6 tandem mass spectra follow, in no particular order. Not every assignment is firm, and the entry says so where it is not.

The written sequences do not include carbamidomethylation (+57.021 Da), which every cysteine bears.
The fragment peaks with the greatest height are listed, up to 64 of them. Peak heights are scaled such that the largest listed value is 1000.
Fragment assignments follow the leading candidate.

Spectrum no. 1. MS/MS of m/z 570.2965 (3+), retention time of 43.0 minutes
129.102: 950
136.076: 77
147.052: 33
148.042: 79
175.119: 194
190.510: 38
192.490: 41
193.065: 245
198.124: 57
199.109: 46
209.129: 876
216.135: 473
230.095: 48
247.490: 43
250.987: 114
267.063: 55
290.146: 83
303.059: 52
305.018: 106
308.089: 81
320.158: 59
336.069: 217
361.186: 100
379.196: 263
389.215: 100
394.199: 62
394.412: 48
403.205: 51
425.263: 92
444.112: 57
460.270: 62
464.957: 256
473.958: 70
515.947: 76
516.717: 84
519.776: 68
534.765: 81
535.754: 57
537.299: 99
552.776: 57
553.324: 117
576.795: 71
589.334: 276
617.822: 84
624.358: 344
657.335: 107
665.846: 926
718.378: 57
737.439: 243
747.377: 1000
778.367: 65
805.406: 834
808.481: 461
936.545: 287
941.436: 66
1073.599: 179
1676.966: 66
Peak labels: 136.076: imm Y, 175.119: y1, 198.124: b2-18, 199.109: b2-17, 216.135: b2, 361.186: b3-18, 379.196: b3, 425.263: y3, 537.299: y9^2, 553.324: y4, 624.358: y5, 657.335: y11-17^2, 665.846: y11^2, 737.439: y6, 747.377: y12^2, 808.481: y7, 936.545: y8, 1073.599: y9
Match: SKYPCHQALAQHLR [leaning, 75%]
Measured neutral mass: 1707.868 Da

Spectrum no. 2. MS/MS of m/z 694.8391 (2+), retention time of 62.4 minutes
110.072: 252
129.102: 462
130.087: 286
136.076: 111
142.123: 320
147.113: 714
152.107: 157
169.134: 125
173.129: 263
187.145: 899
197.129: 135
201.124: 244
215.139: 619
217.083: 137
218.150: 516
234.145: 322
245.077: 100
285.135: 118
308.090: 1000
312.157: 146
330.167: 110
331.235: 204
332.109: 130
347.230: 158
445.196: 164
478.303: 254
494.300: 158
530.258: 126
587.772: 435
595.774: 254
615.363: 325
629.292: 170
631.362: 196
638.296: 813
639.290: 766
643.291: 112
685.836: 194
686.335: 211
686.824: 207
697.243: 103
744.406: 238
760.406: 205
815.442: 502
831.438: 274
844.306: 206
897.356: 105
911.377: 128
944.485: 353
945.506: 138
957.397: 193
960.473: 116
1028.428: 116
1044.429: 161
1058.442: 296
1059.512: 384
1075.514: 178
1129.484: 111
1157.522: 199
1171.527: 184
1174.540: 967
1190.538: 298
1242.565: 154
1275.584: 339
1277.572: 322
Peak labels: 110.072: imm H, 129.102: y1-18, 130.087: y1-17, 147.113: y1, 187.145: a2, 197.129: b2-18, 201.124: y2-17, 215.139: b2, 217.083: TD internal, 218.150: y2, 245.077: DE internal, 285.135: HF internal, 312.157: b3-18, 330.167: b3, 331.235: y3, 332.109: TDD internal, 445.196: b4, 478.303: y4, 530.258: y9^2, 587.772: y10^2, 615.363: y5, 629.292: y11-18^2, 638.296: y11^2, 685.836: precursor-18^2, 686.335: precursor-18^2+i, 744.406: y6, 815.442: y7, 911.377: b8, 944.485: y8, 1058.442: b9, 1059.512: y9, 1157.522: y10-17, 1171.527: b10, 1174.540: y10, 1242.565: b11, 1275.584: y11
Match: LTDDEAEHFLAK [leaning, 75%]
Measured neutral mass: 1387.664 Da

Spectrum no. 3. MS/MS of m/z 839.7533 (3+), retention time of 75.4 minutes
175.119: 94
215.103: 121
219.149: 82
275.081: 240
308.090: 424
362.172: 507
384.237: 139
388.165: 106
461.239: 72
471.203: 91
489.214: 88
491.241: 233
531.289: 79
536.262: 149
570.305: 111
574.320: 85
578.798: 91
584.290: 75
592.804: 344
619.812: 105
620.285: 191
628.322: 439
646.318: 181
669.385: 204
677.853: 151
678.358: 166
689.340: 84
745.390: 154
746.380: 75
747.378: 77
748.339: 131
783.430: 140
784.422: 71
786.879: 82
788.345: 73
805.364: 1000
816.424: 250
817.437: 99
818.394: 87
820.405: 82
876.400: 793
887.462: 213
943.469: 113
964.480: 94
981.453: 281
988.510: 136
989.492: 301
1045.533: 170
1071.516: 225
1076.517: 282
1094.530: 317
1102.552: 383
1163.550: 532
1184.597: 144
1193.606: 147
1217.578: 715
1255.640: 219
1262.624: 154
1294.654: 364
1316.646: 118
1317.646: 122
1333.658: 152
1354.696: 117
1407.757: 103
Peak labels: 175.119: y1, 275.081: NC internal, 384.237: b3, 491.241: y4, 536.262: b8^2, 584.290: b9-17^2, 592.804: b9^2, 619.812: b10-17^2, 620.285: y5, 628.322: b10^2, 669.385: b5, 677.853: b11^2, 678.358: b11^2+i, 748.339: y6, 783.430: b6, 788.345: y7-17, 805.364: y7, 876.400: y8, 943.469: b7, 989.492: y9, 1071.516: b8, 1076.517: y10, 1163.550: y11, 1184.597: b9, 1255.640: b10, 1262.624: y12, 1333.658: y13, 1354.696: b11
Match: RQVWVNCQLAVSSLAGQEGCVR [leaning, 75%]
Measured neutral mass: 2516.238 Da

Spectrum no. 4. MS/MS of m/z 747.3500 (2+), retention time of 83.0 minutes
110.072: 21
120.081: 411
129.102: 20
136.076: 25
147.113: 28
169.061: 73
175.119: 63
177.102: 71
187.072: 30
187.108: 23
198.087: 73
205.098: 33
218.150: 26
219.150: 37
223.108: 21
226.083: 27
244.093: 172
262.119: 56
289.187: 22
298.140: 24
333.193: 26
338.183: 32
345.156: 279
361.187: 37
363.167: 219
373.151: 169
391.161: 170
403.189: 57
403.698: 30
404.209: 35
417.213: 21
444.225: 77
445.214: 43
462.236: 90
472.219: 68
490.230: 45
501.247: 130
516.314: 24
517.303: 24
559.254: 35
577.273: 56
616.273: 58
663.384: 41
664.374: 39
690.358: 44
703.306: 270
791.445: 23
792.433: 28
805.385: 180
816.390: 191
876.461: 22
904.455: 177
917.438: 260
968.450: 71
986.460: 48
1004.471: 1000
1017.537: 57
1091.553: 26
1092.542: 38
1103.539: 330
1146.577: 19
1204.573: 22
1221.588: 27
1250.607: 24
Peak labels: 120.081: imm F, 136.076: imm Y, 169.061: b2-18, 175.119: y1, 177.102: GF-28 internal, 187.072: b2, 187.108: VS internal, 205.098: GF internal, 226.083: b3-18, 244.093: b3, 262.119: GGF internal, 338.183: y2, 361.187: GGFV internal, 363.167: a4, 373.151: b4-18, 391.161: b4, 462.236: a5, 472.219: b5-18, 490.230: b5, 501.247: y3, 559.254: b6-18, 616.273: y4, 703.306: y5, 816.390: y6, 917.438: y7, 986.460: y8-18, 1004.471: y8, 1103.539: y9, 1250.607: y10
Match: EGGFVSTLSDYYR [leaning, 75%]
Measured neutral mass: 1492.685 Da

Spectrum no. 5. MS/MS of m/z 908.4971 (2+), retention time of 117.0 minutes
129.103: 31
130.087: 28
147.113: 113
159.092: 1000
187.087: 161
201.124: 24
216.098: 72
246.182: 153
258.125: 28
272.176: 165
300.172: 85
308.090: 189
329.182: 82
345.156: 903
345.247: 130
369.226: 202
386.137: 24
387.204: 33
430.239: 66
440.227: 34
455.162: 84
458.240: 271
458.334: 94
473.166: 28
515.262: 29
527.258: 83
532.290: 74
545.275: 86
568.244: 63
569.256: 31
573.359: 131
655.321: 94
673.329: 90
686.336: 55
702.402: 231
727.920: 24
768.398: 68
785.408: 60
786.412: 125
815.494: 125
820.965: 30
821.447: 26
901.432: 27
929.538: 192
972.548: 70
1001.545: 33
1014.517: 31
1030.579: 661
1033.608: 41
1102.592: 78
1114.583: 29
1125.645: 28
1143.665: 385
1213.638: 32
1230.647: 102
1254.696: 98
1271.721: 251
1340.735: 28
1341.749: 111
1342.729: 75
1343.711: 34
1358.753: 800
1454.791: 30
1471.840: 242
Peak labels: 129.103: y1-18, 130.087: y1-17, 147.113: y1, 159.092: imm W, 201.124: LS internal, 216.098: SQ internal, 246.182: y2, 258.125: AW internal, 272.176: WL-28 internal, 300.172: WL internal, 329.182: LSQ internal, 345.156: b3, 345.247: y3, 387.204: WLS internal, 440.227: b4-18, 458.240: b4, 458.334: y4, 515.262: WLSQ internal, 527.258: b5-18, 545.275: b5, 573.359: y5, 655.321: b6-18, 673.329: b6, 702.402: y6, 768.398: b7-18, 786.412: b7, 815.494: y7, 929.538: y8, 1030.579: y9, 1114.583: b10, 1125.645: y10-18, 1143.665: y10, 1254.696: y11-17, 1271.721: y11, 1340.735: y12-18, 1358.753: y12, 1454.791: y13-17, 1471.840: y13
Match: SAWLSQLTNLEDLVVK [leaning, 75%]
Measured neutral mass: 1814.980 Da

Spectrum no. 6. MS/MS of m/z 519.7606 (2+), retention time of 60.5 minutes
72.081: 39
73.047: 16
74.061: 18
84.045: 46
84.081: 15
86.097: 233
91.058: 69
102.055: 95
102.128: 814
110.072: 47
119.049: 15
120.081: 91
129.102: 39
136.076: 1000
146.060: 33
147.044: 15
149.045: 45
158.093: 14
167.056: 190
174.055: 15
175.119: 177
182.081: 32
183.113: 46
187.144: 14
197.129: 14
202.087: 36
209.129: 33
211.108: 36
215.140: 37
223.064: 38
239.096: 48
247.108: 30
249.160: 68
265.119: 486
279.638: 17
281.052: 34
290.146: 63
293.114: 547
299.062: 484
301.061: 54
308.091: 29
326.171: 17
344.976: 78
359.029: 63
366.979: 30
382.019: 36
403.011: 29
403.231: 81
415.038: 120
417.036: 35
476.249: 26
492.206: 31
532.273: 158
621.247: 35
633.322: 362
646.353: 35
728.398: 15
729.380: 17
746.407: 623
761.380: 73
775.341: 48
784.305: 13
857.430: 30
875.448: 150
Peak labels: 84.045: imm E-18, 86.097: imm L/I, 102.055: imm E, 136.076: imm Y, 158.093: y1-17, 175.119: y1, 265.119: a2, 293.114: b2, 728.398: y6-18, 729.380: y6-17, 746.407: y6, 857.430: y7-18, 875.448: y7
Match: YEEELSLR [tentative, 45%]; alternatively YETELN[Deamidated]LR [doubtful, 15%]
The fragments do not clearly separate these candidates.
Measured neutral mass: 1037.507 Da

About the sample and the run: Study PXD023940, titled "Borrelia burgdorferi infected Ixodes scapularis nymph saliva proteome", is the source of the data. The study identifies saliva proteins secreted by Ixodes scapularis nymph ticks, uninfected or infected with Borrelia burgdorferi, to find candidates linked to Lyme disease transmission. Saliva was collected non-invasively from unfed nymphs, from nymphs fed on rabbits every 12 h through 72 h, and from replete-fed nymphs. Each time point was analysed by LC-MS/MS in triplicate. Saliva collected into 2% pilocarpine-PBS; about 2 µg protein digested in-solution with trypsin in 2 M urea, reduced with TCEP, alkylated with iodoacetamide; nanoflow LC-MS/MS on a Q Exactive; spectral counting (NSAF). Experimental condition: organism: Ixodes scapularis; material: saliva. The peptides result from digestion with trypsin. Instrument = Q Exactive.